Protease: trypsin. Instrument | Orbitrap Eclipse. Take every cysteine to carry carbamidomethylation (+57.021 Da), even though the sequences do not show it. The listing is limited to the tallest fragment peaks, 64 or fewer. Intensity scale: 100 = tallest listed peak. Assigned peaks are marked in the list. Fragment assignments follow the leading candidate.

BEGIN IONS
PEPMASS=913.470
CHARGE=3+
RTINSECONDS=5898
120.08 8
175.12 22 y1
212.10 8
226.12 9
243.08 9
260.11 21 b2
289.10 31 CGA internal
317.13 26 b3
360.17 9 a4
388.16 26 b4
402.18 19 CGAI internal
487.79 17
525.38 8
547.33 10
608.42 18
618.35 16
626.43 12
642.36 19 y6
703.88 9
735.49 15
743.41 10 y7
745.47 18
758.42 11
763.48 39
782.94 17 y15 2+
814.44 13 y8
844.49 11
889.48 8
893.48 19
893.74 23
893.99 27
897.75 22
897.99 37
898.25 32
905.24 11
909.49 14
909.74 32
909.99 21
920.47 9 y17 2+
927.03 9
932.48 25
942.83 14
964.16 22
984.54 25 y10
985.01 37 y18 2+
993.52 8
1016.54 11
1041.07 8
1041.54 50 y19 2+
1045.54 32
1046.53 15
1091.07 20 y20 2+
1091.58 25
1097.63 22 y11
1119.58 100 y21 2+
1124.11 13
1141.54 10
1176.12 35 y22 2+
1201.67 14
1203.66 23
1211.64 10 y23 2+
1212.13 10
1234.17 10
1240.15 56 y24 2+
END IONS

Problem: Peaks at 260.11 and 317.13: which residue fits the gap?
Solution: The interval measures 57.02 and matches glycine (G), residue mass 57.02.

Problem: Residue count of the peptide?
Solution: It has 26 residues.

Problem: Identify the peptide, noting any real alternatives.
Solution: VCGAIGVIECDRPVDLAVATPAALDR
Confidence: 99%
Other candidates: none close

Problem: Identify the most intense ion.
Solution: The peak at m/z 1119.58 is the ion y21 2+, which here means the last 21 residues (GVIECDRPVDLAVATPAALDR), charge 2+.